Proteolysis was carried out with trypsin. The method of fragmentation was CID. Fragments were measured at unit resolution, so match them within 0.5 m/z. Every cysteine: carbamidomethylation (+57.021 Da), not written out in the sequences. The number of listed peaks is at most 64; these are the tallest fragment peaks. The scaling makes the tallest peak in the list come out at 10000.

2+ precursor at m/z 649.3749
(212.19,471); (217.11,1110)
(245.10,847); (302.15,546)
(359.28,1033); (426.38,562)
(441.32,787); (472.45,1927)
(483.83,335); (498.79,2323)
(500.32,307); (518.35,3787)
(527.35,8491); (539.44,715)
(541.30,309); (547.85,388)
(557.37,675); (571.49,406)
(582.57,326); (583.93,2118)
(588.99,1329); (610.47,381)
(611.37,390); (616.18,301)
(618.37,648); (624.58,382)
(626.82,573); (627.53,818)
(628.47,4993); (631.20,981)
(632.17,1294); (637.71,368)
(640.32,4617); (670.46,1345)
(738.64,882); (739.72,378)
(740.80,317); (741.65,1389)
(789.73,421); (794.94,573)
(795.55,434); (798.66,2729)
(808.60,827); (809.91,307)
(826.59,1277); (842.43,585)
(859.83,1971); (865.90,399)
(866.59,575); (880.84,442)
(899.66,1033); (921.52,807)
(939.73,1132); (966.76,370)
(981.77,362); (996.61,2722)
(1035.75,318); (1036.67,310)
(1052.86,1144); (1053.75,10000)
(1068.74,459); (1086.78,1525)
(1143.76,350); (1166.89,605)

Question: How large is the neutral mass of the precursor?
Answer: First m/z − 1.00728, then × 2: 1296.735 Da.

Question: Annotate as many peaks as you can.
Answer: 212.19: y2 +GK(+8) | 359.28: y3 +F | 472.45: y4 +L | 571.49: y5 +V | 628.47: y6 +G | 741.65: y7 +I | 798.66: y8 +G | 899.66: y9 +T | 996.61: y10 +P | 498.79: y10^2 | 1053.75: y11 +G | 527.35: y11^2 | 1166.89: y12 +L | 583.93: y12^2 | 302.15: b3 +MLG | 500.32: b5 +PT | 557.37: b6 +G | 670.46: b7 +I | 826.59: b9 +GV | 939.73: b10 +L | 1086.78: b11 +F | 1143.76: b12 +G | 610.47: y6-H2O | 1035.75: y11-H2O | 518.35: y11-H2O^2 | 539.44: b6-H2O | 808.60: b9-H2O | 1068.74: b11-H2O | 217.11: a2 | 640.32: parent-H2O^2

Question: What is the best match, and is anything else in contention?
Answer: MLGPTGIGVLFGK(+8) (0.99)

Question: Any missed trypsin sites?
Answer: None present.

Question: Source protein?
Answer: Probable cysteine desulfurase (csd, P63518), residues 230 to 242.

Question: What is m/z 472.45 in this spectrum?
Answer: m/z 472.45 is y4: the last 4 residues (LFGK), charge 1+.